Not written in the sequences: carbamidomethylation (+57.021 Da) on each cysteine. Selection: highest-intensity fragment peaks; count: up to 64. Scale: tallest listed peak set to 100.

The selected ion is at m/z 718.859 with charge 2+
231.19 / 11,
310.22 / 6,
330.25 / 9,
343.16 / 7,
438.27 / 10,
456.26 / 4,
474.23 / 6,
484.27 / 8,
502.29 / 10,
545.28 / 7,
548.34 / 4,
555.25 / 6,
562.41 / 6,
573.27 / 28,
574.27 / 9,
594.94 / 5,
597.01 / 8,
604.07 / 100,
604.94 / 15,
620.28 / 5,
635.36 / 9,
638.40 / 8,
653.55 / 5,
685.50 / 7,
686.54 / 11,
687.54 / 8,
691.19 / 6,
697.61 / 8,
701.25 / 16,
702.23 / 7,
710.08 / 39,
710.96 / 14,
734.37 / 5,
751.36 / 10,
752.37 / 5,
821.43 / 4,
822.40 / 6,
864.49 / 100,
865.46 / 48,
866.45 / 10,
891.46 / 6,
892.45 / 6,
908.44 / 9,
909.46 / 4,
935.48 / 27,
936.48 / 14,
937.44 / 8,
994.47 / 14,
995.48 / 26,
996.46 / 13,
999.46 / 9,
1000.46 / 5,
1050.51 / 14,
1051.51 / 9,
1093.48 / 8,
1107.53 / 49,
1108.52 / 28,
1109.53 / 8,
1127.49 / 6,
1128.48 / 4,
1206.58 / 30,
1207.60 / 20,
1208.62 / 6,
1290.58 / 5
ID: MVVGDAPESIQYK [99%]
Matched intensity: 68%; Bonds covered: 10 of 12; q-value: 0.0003; Precursor neutral mass: 1435.703 Da; Termini: one end was not made by the enzyme; Order not fixed by the main ion series: P7-E8, S9-I10
Assignments:
231.19 / 11 = b2,
310.22 / 6 = y2,
330.25 / 9 = b3,
343.16 / 7 = ?,
438.27 / 10 = y3,
456.26 / 4 = ?,
474.23 / 6 = a5,
484.27 / 8 = b5-18,
502.29 / 10 = b5,
545.28 / 7 = ?,
548.34 / 4 = ?,
555.25 / 6 = b6-18,
562.41 / 6 = ?,
573.27 / 28 = b6,
574.27 / 9 = b6 iso1,
594.94 / 5 = ?,
597.01 / 8 = ?,
604.07 / 100 = y11^2+,
604.94 / 15 = ?,
620.28 / 5 = y5-18,
635.36 / 9 = ?,
638.40 / 8 = y5,
653.55 / 5 = y12^2+,
685.50 / 7 = ?,
686.54 / 11 = ?,
687.54 / 8 = ?,
691.19 / 6 = ?,
697.61 / 8 = ?,
701.25 / 16 = ?,
702.23 / 7 = ?,
710.08 / 39 = parent-18^2+,
710.96 / 14 = ?,
734.37 / 5 = ?,
751.36 / 10 = ?,
752.37 / 5 = ?,
821.43 / 4 = ?,
822.40 / 6 = ?,
864.49 / 100 = y7,
865.46 / 48 = y7 iso1,
866.45 / 10 = ?,
891.46 / 6 = ?,
892.45 / 6 = ?,
908.44 / 9 = ?,
909.46 / 4 = ?,
935.48 / 27 = y8,
936.48 / 14 = y8 iso1,
937.44 / 8 = ?,
994.47 / 14 = ?,
995.48 / 26 = ?,
996.46 / 13 = ?,
999.46 / 9 = b10,
1000.46 / 5 = b10 iso1,
1050.51 / 14 = y9,
1051.51 / 9 = y9 iso1,
1093.48 / 8 = ?,
1107.53 / 49 = y10,
1108.52 / 28 = y10 iso1,
1109.53 / 8 = ?,
1127.49 / 6 = b11,
1128.48 / 4 = b11 iso1,
1206.58 / 30 = y11,
1207.60 / 20 = y11 iso1,
1208.62 / 6 = ?,
1290.58 / 5 = b12

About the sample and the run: Experimental condition: run type: standard; material: synthetic tryptic peptide pool. These are CID spectra acquired on Orbitrap Fusion ETD. The fragment scans are low resolution (about ±0.5 m/z). The sample consists of synthetic peptides.